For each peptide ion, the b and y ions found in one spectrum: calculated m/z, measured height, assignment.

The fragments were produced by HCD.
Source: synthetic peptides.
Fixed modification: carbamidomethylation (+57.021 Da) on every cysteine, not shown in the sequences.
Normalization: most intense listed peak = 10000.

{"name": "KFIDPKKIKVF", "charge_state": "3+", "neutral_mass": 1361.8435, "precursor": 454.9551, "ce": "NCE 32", "mz": [166.086, 265.155, 276.171, 381.765, 389.255, 393.250, 430.292, 504.282, 506.334, 544.347, 617.882, 634.429, 762.524, 859.576], "abundance": [4226, 702, 641, 942, 495, 1292, 10000, 6164, 796, 464, 788, 3279, 1344, 284], "ion": ["y1", "y2", "b2", "y6²⁺", "b3", "y3", "y7²⁺", "b4", "y4", "y9²⁺", "y10²⁺", "y5", "y6", "y7"]}

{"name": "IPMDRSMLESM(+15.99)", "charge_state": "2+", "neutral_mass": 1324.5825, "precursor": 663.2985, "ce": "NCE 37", "mz": [166.053, 211.144, 253.085, 382.128, 416.196, 457.212, 495.212, 606.757, 613.313, 700.345, 831.385, 869.386, 944.469, 984.412, 1073.512, 1115.453, 1160.544, 1212.506], "abundance": [10000, 1311, 8286, 216, 1030, 222, 251, 377, 597, 353, 5171, 474, 1332, 1088, 2747, 1754, 486, 1605], "ion": ["y1", "b2", "y2", "y3", "b7²⁺", "b4", "y4", "y10²⁺", "b5", "b6", "b7", "y7", "b8", "y8", "b9", "y9", "b10", "y10"]}

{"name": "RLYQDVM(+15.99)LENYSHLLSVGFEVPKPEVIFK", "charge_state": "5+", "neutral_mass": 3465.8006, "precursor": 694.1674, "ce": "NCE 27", "mz": [147.113, 217.132, 270.192, 281.161, 294.181, 338.674, 388.208, 433.256, 461.726, 479.292, 506.334, 518.268, 528.826, 561.314, 582.790, 593.348, 647.040, 660.328, 676.051, 676.341, 712.358, 721.343, 730.405, 732.429, 744.927, 768.419, 775.410, 788.443, 811.434, 844.985, 849.128, 898.140, 901.527, 922.445, 957.577, 1013.572, 1035.529, 1152.125], "abundance": [659, 327, 510, 548, 756, 1479, 1059, 1137, 2043, 756, 181, 397, 558, 1284, 201, 148, 249, 175, 709, 10000, 148, 499, 657, 736, 399, 1908, 3665, 1542, 3623, 968, 4868, 4636, 573, 1304, 1528, 302, 240, 269], "ion": ["y1", "b3²⁺", "b2", "b4²⁺", "y2", "b5²⁺", "b6²⁺", "b3", "b7²⁺", "y8²⁺", "y4", "b8²⁺", "y9²⁺", "b4", "b9²⁺", "y10²⁺", "y17³⁺", "b16³⁺", "y18³⁺", "b5", "b18³⁺", "b11²⁺", "y19³⁺", "y6", "y13²⁺", "y20³⁺", "b6", "y14²⁺", "y21³⁺", "y15²⁺", "y22³⁺", "y23³⁺", "y16²⁺", "b7", "y8", "y18²⁺", "b8", "y20²⁺"]}

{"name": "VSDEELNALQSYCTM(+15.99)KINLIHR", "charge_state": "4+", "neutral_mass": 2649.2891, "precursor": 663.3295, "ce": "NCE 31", "mz": [175.119, 187.108, 312.178, 425.262, 520.805, 538.346, 560.220, 571.329, 598.311, 651.344, 673.304, 732.876, 765.473, 776.392, 787.347, 840.421, 858.384, 896.964, 932.482, 989.503, 1046.046], "abundance": [4556, 3040, 2386, 1072, 868, 1257, 1343, 2208, 986, 4250, 1765, 3113, 1459, 9355, 2103, 10000, 4165, 4319, 2996, 2732, 815], "ion": ["y1", "b2", "y2", "y3", "y8²⁺", "y4", "b5", "y9²⁺", "y14³⁺", "y10²⁺", "b6", "y11²⁺", "y6", "y12²⁺", "b7", "y13²⁺", "b8", "y14²⁺", "y15²⁺", "y16²⁺", "y17²⁺"]}

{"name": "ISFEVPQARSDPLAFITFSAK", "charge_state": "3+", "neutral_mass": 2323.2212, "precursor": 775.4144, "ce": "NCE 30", "mz": [147.113, 201.123, 218.150, 277.153, 305.182, 348.192, 452.250, 477.234, 547.816, 553.298, 558.296, 576.303, 666.382, 813.451, 829.930, 874.970, 884.488, 924.504, 989.026, 1062.560, 1094.625, 1106.076, 1230.611], "abundance": [550, 1841, 534, 468, 615, 536, 405, 1278, 146, 973, 315, 343, 499, 735, 149, 10000, 607, 2184, 1685, 2321, 1096, 1677, 191], "ion": ["y1", "b2", "y2", "y5²⁺", "y3", "b3", "y4", "b4", "y10²⁺", "y5", "b10²⁺", "b5", "y6", "y7", "b15²⁺", "y16²⁺", "y8", "y17²⁺", "y18²⁺", "y19²⁺", "y10", "y20²⁺", "b11"]}

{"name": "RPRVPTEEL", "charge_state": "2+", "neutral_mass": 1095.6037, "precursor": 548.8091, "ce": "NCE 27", "mz": [132.102, 254.161, 418.741, 483.262, 588.288, 843.457, 940.510], "abundance": [1256, 4546, 10000, 9136, 3904, 2188, 7109], "ion": ["y1", "b2", "b7²⁺", "b8²⁺", "y5", "y7", "y8"]}

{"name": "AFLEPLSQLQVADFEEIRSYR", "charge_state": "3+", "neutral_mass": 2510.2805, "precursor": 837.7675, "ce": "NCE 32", "mz": [175.119, 219.113, 332.197, 338.182, 347.703, 412.225, 425.214, 461.239, 550.280, 558.292, 581.315, 607.794, 643.312, 671.376, 692.846, 694.399, 756.876, 813.418, 823.442, 877.447, 920.963, 977.505, 1026.031, 1090.553, 1099.553, 1147.095, 1214.580, 1285.617, 1384.686, 1512.744, 1625.828], "abundance": [545, 5098, 2072, 94, 133, 76, 284, 406, 878, 61, 103, 134, 492, 37, 542, 370, 1106, 1284, 225, 629, 2759, 892, 10000, 1329, 1194, 993, 90, 154, 79, 69, 34], "ion": ["y1", "b2", "b3", "y2", "y5²⁺", "y6²⁺", "y3", "b4", "y8²⁺", "b5", "y4", "y9²⁺", "y10²⁺", "b6", "y11²⁺", "y5", "y12²⁺", "y13²⁺", "y6", "y14²⁺", "y15²⁺", "y16²⁺", "y17²⁺", "y18²⁺", "y8", "y19²⁺", "y9", "y10", "y11", "y12", "y13"]}